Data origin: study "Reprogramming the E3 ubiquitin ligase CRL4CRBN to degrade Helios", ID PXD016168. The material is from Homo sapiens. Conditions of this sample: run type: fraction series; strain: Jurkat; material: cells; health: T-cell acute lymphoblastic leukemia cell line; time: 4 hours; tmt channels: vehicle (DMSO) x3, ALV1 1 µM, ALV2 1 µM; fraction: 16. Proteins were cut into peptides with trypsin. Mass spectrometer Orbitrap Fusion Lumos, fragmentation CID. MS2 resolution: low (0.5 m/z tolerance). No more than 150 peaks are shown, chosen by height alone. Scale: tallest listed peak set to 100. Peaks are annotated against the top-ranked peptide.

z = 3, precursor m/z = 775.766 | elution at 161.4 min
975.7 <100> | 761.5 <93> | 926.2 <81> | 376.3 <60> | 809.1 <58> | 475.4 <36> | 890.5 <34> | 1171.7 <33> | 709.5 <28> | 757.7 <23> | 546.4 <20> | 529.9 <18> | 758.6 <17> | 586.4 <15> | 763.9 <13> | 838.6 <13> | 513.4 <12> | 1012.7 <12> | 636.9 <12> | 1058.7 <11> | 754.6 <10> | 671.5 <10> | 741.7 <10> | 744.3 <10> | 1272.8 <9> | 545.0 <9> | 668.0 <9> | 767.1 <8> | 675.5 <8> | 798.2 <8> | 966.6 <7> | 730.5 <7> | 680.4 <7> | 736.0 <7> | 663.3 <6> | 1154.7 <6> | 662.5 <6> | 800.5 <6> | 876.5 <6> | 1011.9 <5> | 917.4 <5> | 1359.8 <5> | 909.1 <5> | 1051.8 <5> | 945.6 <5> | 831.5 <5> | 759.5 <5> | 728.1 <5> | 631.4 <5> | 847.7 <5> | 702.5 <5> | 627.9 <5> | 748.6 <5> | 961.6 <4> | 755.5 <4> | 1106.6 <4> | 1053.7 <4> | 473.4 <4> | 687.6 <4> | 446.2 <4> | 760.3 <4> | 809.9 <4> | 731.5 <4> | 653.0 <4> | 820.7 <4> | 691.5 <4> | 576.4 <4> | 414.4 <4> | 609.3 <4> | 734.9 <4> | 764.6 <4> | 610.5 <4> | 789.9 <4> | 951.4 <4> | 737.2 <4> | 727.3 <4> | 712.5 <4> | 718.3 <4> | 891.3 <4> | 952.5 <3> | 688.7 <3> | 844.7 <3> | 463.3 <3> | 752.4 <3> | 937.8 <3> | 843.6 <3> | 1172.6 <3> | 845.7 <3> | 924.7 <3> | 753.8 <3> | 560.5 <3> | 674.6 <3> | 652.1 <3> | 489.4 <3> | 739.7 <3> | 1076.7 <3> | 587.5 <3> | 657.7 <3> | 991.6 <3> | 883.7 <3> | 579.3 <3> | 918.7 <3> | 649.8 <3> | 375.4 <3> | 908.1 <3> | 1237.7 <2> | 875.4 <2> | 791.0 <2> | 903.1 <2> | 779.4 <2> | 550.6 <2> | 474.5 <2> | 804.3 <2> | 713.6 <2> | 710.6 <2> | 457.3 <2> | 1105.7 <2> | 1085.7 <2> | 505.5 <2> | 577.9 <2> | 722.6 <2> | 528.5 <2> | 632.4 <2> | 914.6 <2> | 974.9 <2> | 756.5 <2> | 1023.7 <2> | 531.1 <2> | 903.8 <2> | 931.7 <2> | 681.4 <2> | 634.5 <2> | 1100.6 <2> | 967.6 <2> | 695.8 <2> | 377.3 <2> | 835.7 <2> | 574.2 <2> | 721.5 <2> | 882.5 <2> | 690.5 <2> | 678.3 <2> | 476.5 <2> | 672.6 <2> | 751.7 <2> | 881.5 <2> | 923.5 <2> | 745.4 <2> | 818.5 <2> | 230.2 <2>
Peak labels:
mz,ion
376.3,y1
377.3,y1 isotope
475.4,y2
476.5,y2 isotope
529.9,b7++
546.4,y3
586.4,b8++
636.9,b9++
671.5,b10-H2O++
709.5,y4
710.6,y4 isotope
718.3,b4
744.3,b11++
809.1,b12++
831.5,b5
838.6,y5
890.5,b13++
926.2,b14++
945.6,b6
966.6,y6
967.6,y6 isotope
975.7,b15++
1053.7,y7
1058.7,b7
1171.7,b8
1172.6,b8 isotope
1272.8,b9
1359.8,b10
Peptide matches:
1. (+229.16)-VQTC(+57.02)INLITSQEYAVK(+229.16), 99%
PTMs: a TMT 6/10/11-plex tag on the N-terminus, carbamidomethylation on C4 and a TMT 6/10/11-plex tag on K16
Elemental formula: C97[13C]8H175N23[15N]2O31S
Matched intensity: 50%
Bond coverage: 12 of 15
Species: Homo sapiens
Precursor neutral mass: 2324.276 Da
Order taken from the database: V1-C4